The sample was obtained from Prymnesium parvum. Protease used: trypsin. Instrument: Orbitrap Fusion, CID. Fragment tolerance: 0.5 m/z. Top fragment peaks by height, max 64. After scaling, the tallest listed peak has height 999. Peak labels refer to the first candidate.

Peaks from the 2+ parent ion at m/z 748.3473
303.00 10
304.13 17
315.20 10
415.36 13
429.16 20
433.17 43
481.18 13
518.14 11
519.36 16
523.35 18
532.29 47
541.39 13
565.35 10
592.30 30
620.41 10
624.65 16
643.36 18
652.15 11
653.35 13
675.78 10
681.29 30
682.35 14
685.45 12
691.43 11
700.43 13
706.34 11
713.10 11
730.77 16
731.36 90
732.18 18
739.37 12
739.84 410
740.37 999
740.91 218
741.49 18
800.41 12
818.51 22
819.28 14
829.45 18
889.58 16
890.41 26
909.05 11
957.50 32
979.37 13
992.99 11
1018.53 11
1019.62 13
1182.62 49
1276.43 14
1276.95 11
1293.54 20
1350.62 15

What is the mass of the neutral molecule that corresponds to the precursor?
The value is 1494.680 Da, the product of (m/z − 1.00728) and 2.

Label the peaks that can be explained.
681.29 = y7, 818.51 = y8 +H, 739.84 = precursor-H2O++, 682.35 = y7 M+1

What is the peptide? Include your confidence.
QWYEAHYGSAVGK - high

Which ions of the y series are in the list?
y7 and y8.